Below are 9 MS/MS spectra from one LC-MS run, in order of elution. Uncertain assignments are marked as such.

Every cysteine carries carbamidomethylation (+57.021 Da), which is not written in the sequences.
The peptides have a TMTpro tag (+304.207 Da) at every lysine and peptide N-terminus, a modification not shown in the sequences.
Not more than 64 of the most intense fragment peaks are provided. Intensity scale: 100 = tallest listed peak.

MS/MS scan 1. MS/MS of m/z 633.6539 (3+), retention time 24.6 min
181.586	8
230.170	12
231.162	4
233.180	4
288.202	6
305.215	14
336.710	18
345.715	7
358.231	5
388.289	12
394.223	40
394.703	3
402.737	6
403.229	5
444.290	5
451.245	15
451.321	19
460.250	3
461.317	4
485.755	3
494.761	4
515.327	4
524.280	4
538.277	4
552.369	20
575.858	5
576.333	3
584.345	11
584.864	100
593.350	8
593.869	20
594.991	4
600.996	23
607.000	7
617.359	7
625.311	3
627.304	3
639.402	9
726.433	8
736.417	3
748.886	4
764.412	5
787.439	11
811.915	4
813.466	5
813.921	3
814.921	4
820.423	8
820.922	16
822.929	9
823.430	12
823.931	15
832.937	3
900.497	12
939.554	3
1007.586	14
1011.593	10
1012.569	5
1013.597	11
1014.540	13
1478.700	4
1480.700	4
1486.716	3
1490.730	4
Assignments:
451.321	y1 +K
552.369	y2 +T
639.402	y3 +S
726.433	y4 +S
813.466	y5 +S
461.317	b1 +R
231.162	b1²⁺
345.715	b4²⁺ +AAS
403.229	b5²⁺ +N[Deamidated]
460.250	b6²⁺ +N
515.327	b2-NH3
336.710	b4-H2O²⁺
787.439	b5-H2O
394.223	b5-H2O²⁺
451.245	b6-H2O²⁺
494.761	b7-H3PO4²⁺
538.277	b8-H3PO4²⁺
625.311	b10-H3PO4²⁺
600.996	parent-H3PO4³⁺
305.215	tag ion
Best hit: RAASN[Deamidated]NS[Phospho]SSSTK (about even, 60%); else RAASNN[Deamidated]S[Phospho]SSSTK (less likely, 30%)
Protein: Trafficking protein particle complex subunit 8, putative (PF3D7_0505100, Q8I451) | Residues: 819-830 | Organism: Plasmodium falciparum | Neutral mass: 1897.940 Da

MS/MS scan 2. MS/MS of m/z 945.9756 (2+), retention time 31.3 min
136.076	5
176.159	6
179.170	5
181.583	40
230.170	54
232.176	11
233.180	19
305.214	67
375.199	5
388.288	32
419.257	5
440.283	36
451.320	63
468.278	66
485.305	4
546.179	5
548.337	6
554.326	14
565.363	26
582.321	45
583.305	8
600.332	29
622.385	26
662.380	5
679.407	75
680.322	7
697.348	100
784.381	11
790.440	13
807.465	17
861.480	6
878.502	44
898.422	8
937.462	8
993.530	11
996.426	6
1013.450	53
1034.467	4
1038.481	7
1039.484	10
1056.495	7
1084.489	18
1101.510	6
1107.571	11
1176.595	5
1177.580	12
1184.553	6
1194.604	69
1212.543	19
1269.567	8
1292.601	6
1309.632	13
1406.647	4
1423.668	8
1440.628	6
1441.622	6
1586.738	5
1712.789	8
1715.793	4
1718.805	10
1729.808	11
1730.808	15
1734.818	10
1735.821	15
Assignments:
451.320	y1 +K
565.363	y2 +N
622.385	y3 +G
679.407	y4 +G
807.465	y5 +Q
878.502	y6 +A
993.530	y7 +D
1107.571	y8 +N
1194.604	y9 +S
1309.632	y10 +N[Deamidated]
1423.668	y11 +N
468.278	b1 +Y
582.321	b2 +N
697.348	b3 +N[Deamidated]
784.381	b4 +S
898.422	b5 +N
1013.450	b6 +D
1084.489	b7 +A
1212.543	b8 +Q
1269.567	b9 +G
1440.628	b11 +GN
548.337	y2-NH3
662.380	y4-NH3
790.440	y5-NH3
861.480	y6-NH3
1176.595	y9-H2O
1177.580	y9-NH3
1292.601	y10-NH3
1406.647	y11-NH3
680.322	b3-NH3
996.426	b6-NH3
440.283	a1
554.326	a2
1056.495	a7
1184.553	a8
937.462	parent-NH3²⁺
136.076	Y immonium
305.214	tag ion
1441.622	b11 isotope
Best hit: YNN[Deamidated]SNDAQGGNK (almost certain, 99%)
Error: +0.1 ppm | Matched intensity: 74% | Protein: RNA-binding protein, putative (PF3D7_0823200, Q8IB66) | Residues: 89-100 | Organism: Plasmodium falciparum | Neutral mass: 1889.937 Da

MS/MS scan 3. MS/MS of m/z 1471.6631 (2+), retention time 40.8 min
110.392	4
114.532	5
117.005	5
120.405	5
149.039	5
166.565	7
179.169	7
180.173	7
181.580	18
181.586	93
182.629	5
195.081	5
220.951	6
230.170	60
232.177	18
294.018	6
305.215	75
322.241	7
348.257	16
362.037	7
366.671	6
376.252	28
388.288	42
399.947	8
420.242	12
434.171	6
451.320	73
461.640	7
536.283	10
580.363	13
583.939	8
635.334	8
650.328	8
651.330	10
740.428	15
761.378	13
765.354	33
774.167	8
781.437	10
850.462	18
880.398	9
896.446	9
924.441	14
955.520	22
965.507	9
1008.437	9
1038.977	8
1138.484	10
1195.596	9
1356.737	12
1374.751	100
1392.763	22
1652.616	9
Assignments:
451.320	y1 +K
580.363	y2 +E
781.437	y4 +SN
376.252	b1 +A
536.283	b2 +C
650.328	b3 +N
765.354	b4 +D
1008.437	b6 +NE
850.462	y5-H3PO4
348.257	a1
305.215	tag ion
651.330	b3 isotope
Best hit: ACNDNEEKT[Phospho]ENS[Phospho]SNEK with an M+1 precursor (highly likely, 90%); else ACNDNEEKT[Phospho]ENSS[Phospho]NEK with an M+1 precursor (less likely, 5%)
The site of the modification is ambiguous.
Matched intensity: 32% | Protein: Proteasome activator complex subunit 4, putative (PF3D7_0812100, Q8IAV6) | Residues: 1481-1496 | Organism: Plasmodium falciparum | Neutral mass: 2941.312 Da (M+1 peak)

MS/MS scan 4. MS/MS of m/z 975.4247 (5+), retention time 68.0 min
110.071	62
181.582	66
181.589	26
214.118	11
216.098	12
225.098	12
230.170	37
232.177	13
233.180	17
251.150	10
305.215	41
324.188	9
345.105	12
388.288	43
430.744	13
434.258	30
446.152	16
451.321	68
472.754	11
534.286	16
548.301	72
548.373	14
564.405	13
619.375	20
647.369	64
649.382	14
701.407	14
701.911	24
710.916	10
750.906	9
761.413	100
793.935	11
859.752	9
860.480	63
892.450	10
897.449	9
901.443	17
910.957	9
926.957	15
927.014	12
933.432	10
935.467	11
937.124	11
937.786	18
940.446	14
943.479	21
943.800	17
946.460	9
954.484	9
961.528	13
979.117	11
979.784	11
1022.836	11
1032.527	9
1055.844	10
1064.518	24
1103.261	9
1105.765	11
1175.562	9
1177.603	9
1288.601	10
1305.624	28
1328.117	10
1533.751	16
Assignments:
451.321	y1 +K
434.258	b1 +E
548.301	b2 +N
647.369	b3 +V
761.413	b4 +N
860.480	b5 +V
961.528	b6 +T
1305.624	b9 +NDD
935.467	b14²⁺
649.382	y3-H3PO4
1288.601	b9-NH3
926.957	b14-NH3²⁺
619.375	a3
214.118	int NV
216.098	int TN
225.098	int HS
251.150	int IH
345.105	int NDD
446.152	int TNDD
110.071	H immonium
305.215	tag ion
Best hit: ENVNVTNDDINIHSMVSNHHS[Phospho]DHS[Phospho]DHS[Phospho]NKS[Phospho]EK (less likely, 20%); else ENVNVTNDDINIHSMVS[Phospho]NHHS[Phospho]DHS[Phospho]DHSNKS[Phospho]EK (less likely, 15%); else ENVNVTNDDINIHSMVS[Phospho]NHHSDHS[Phospho]DHS[Phospho]NKS[Phospho]EK (less likely, 15%); else ENVNVTNDDINIHSMVS[Phospho]NHHS[Phospho]DHSDHS[Phospho]NKS[Phospho]EK (less likely, 15%)
The site of the modification is ambiguous.
Neutral mass: 4872.087 Da

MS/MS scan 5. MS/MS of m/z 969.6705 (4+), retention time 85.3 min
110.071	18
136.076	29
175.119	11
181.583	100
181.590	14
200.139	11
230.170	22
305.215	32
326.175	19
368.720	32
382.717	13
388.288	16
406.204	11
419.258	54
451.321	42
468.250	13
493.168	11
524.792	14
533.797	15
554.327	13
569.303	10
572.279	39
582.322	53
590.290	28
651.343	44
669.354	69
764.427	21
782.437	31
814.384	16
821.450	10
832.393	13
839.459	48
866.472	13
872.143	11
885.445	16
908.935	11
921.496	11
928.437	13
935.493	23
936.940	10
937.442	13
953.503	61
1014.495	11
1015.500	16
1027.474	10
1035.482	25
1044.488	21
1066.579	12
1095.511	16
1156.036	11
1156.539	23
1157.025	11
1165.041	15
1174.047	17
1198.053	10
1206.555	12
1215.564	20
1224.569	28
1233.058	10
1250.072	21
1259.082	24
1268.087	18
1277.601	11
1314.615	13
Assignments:
175.119	y1 +R
406.204	y4 +SSG
590.290	y6 +PS
832.393	y9 +GGQ
419.258	b1 +N
582.322	b2 +Y
669.354	b3 +S
782.437	b4 +L
839.459	b5 +G
953.503	b6 +N
1066.579	b7 +L
572.279	y6-H2O
814.384	y9-H2O
1014.495	y11-H3PO4
1314.615	y13-H3PO4
651.343	b3-H2O
764.427	b4-H2O
821.450	b5-H2O
935.493	b6-H2O
1215.564	b8-H2O
554.327	a2
110.071	H immonium
136.076	Y immonium
305.215	tag ion
Best hit: NYSLGNLS[Phospho]TGTTSQGSTS[Phospho]SRHYS[Phospho]LGGQPSSSGR (less likely, 25%); else NYSLGNLS[Phospho]TGTTSQGSTSS[Phospho]RHYS[Phospho]LGGQPSSSGR (less likely, 25%); else NYSLGNLSTGTTSQGSTS[Phospho]S[Phospho]RHYS[Phospho]LGGQPSSSGR (less likely, 10%)
The site of the modification is ambiguous.
Neutral mass: 3874.653 Da

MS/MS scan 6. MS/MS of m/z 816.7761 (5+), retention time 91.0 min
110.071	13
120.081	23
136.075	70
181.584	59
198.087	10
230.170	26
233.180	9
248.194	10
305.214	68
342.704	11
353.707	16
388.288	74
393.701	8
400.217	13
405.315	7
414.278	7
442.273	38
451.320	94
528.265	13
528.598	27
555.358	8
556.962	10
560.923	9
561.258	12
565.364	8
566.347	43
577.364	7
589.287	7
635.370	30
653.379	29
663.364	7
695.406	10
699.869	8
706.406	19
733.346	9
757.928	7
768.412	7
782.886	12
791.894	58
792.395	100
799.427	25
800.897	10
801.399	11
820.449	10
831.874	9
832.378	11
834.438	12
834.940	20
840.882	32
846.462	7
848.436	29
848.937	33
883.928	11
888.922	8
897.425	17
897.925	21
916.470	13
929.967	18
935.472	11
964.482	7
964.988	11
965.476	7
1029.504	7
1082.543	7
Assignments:
451.320	y1 +K
566.347	y2 +D
733.346	y3 +S[Phospho]
442.273	b1 +H
555.358	b2 +L
342.704	b3²⁺ +E
799.427	b4 +D
400.217	b4²⁺
699.869	b9²⁺
840.882	b11²⁺ +S[Phospho]D
560.923	b11³⁺
897.425	b12²⁺ +I
635.370	y3-H3PO4
706.406	y4-H3PO4
353.707	y4-H3PO4²⁺
820.449	y5-H3PO4
935.472	y6-H3PO4
1082.543	y7-H3PO4
757.928	y8-H3PO4²⁺
791.894	b11-H3PO4²⁺
831.874	b11-H2O²⁺
848.436	b12-H3PO4²⁺
929.967	b13-H3PO4²⁺
414.278	a1
695.406	int KFD
110.071	H immonium
120.081	F immonium
136.075	Y immonium
305.214	tag ion
561.258	b11³⁺ isotope
792.395	b11-H3PO4²⁺ isotope
832.378	b11-H2O²⁺ isotope
848.937	b12-H3PO4²⁺ isotope
897.925	b12²⁺ isotope
Best hit: HLEDLERSNS[Phospho]DIYSES[Phospho]QKFDNAS[Phospho]DK (about even, 50%); else HLEDLERSNS[Phospho]DIYS[Phospho]ESQKFDNAS[Phospho]DK (less likely, 35%); else HLEDLERS[Phospho]NSDIYSES[Phospho]QKFDNAS[Phospho]DK (less likely, 5%)
The site of the modification is ambiguous.
Protein: Glideosome-associated protein 45 (GAP45, Q8I5I8) | Residues: 94-118 | Organism: Plasmodium falciparum | Neutral mass: 4078.844 Da

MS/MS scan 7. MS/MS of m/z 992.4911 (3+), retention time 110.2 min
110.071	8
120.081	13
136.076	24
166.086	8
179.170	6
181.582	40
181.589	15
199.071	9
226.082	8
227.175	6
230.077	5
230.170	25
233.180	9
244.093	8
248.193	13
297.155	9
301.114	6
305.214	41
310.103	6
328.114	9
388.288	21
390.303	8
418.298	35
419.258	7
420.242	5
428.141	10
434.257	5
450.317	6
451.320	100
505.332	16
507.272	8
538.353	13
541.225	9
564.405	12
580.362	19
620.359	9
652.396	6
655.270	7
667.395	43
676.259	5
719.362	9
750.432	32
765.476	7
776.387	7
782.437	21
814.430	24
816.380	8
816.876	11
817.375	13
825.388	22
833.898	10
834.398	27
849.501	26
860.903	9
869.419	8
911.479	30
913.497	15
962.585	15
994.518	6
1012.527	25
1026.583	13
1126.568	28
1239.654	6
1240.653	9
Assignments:
451.320	y1 +K
580.362	y2 +E
667.395	y3 +S
814.430	y4 +M[Oxidation]
913.497	y5 +V
1026.583	y6 +I
418.298	b1 +I
505.332	b2 +S
782.437	b4 +YN
911.479	b5 +E
1012.527	b6 +T
1126.568	b7 +N
1239.654	b8 +L
750.432	y4-CH4SO
849.501	y5-CH4SO
962.585	y6-CH4SO
994.518	b6-H2O
390.303	a1
226.082	int NE-H2O
227.175	int LI
230.077	int ND
244.093	int NE
301.114	int NDA
136.076	Y immonium
305.214	tag ion
1240.653	b8 isotope
Best hit: ISYNETNLS[Phospho]ENDALIVM[Oxidation]SEK with an M+1 precursor (almost certain, 99%)
Matched intensity: 57% | Protein: Uncharacterized protein (PF3D7_1451200, Q8IKW4) | Residues: 343-362 | Organism: Plasmodium falciparum | Neutral mass: 2974.451 Da (M+1 peak)

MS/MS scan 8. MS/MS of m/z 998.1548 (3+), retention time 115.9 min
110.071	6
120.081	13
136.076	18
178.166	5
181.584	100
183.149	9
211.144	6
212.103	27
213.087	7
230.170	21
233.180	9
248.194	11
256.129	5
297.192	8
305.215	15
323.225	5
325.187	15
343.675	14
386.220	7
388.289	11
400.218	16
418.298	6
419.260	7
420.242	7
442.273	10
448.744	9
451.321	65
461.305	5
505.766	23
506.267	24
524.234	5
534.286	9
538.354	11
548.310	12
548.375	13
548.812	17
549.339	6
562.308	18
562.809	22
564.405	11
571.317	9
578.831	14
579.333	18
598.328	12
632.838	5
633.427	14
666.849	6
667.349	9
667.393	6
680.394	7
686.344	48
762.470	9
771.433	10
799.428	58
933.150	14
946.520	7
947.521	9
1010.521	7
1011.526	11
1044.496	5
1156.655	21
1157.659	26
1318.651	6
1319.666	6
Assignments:
451.321	y1 +K
564.405	y2 +L
442.273	b1 +H
571.317	b2 +E
686.344	b3 +D
343.675	b3²⁺
799.428	b4 +I
400.218	b4²⁺
448.744	b5²⁺ +P
1010.521	b6 +N
505.766	b6²⁺
562.308	b7²⁺ +I
633.427	y3-H3PO4
762.470	y4-H3PO4
1044.496	y6-H3PO4
771.433	a4
325.187	int IPN
110.071	H immonium
305.215	tag ion
506.267	b6²⁺ isotope
562.809	b7²⁺ isotope
1011.526	b6 isotope
Best hit: HEDIPNIASCVVPLS[Phospho]DES[Phospho]LK with an M+1 precursor (highly likely, 85%); else HEDIPNIAS[Phospho]CVVPLSDES[Phospho]LK with an M+1 precursor (less likely, 10%)
The site of the modification is ambiguous.
Matched intensity: 44% | Neutral mass: 2991.443 Da (M+1 peak)

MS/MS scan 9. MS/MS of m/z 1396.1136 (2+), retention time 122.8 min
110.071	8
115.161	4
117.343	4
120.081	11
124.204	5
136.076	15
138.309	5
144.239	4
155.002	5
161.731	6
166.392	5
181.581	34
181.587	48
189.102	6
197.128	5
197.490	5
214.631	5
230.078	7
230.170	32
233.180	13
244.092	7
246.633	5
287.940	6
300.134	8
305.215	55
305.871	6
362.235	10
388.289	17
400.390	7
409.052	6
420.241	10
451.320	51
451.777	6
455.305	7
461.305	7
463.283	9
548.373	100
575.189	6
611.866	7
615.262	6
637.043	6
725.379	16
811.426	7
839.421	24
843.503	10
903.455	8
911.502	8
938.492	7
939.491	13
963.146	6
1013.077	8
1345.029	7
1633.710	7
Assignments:
451.320	y1 +K
548.373	y2 +P
362.235	b1 +G
463.283	b2 +T
725.379	b4 +FD
839.421	b5 +N
938.492	b6 +V
811.426	a5
120.081	F immonium
136.076	Y immonium
305.215	tag ion
939.491	b6 isotope
Best hit: GTFDNVYEES[Phospho]CES[Phospho]FLPK with an M+1 precursor (about even, 45%); else GTFDNVY[Phospho]EESCES[Phospho]FLPK with an M+1 precursor (less likely, 25%); else GTFDNVY[Phospho]EES[Phospho]CESFLPK with an M+1 precursor (less likely, 15%)
The site of the modification is ambiguous.
Protein: Rhoptry protein (PF3D7_1229300, Q8I5C6) | Residues: 934-950 | Organism: Plasmodium falciparum | Neutral mass: 2790.213 Da (M+1 peak)

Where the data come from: Sample from Plasmodium falciparum 3D7. The study examines how stimulation loop phosphorylation (T695) and cGMP binding regulate the Plasmodium falciparum cGMP-dependent protein kinase PKG during egress. Schizonts from a PKG-GFP control line and rapamycin-treated T695A and T695E mutant lines were synchronised with compound 2, released for 15 minutes, and profiled by TMTpro 18-plex phosphoproteomics. All conditions are mixed in each run. The sample: strain: 3D7; material: schizonts; treatment: compound 2 for 2 h then washout for 15 min; extract: phosphopeptides (SMOAC TiO2 and Fe-NTA), high pH reversed-phase fraction; tmt mix: PKG-GFP control, pkg T695A and pkg T695E lines (rapamycin treated), 3 biological x 2 technical replicates; fraction: 4. Cleavage enzyme: trypsin. The instrument in this experiment was Orbitrap Eclipse; ions were fragmented by HCD.